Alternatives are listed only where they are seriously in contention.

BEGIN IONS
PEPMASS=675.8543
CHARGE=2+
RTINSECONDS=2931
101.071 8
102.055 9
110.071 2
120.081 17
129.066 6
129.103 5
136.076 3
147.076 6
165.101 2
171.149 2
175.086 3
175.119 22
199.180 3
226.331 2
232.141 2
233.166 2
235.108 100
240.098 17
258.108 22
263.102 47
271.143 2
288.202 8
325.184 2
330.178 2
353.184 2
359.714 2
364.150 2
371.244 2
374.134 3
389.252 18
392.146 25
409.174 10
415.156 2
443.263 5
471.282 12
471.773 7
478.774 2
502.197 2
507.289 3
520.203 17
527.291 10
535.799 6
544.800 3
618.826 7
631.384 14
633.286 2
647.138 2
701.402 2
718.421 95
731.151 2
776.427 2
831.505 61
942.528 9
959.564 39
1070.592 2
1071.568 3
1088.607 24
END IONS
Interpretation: DFEQISK[GG]TIR
Estimated confidence: secure, 99%
Monoisotopic mass: 1349.6939 Da; Backbone bonds with an ion: 8 of 9; Residues whose order the peaks leave open: D1-F2
Fragment ions: 175.119 -> y1 +R, 288.202 -> y2 +I, 389.252 -> y3 +T, 631.384 -> y4 +K[GG], 718.421 -> y5 +S, 359.714 -> y5++, 831.505 -> y6 +I, 959.564 -> y7 +Q, 1088.607 -> y8 +E, 263.102 -> b2 +DF, 392.146 -> b3 +E, 520.203 -> b4 +Q, 633.286 -> b5 +I, 371.244 -> y3-H2O, 942.528 -> y7-NH3, 471.282 -> y7-H2O++, 471.773 -> y7-NH3++, 1070.592 -> y8-H2O, 535.799 -> y8-H2O++, 374.134 -> b3-H2O, 502.197 -> b4-H2O, 235.108 -> a2, 364.150 -> a3, 240.098 -> internal EQ-H2O, 258.108 -> internal EQ, 330.178 -> internal SK[GG], 443.263 -> internal ISK[GG], 101.071 -> immonium Q, 102.055 -> immonium E, 120.081 -> immonium F

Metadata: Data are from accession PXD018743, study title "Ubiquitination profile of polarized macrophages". Organism: Mus musculus. Experimental condition: material: macrophages; treatment: lipopolysaccharide; extract: K-ε-GG ubiquitin remnant peptide enrichment. Proteins were digested with trypsin. Mass spectrometer: Q Exactive. Fragmentation method: HCD.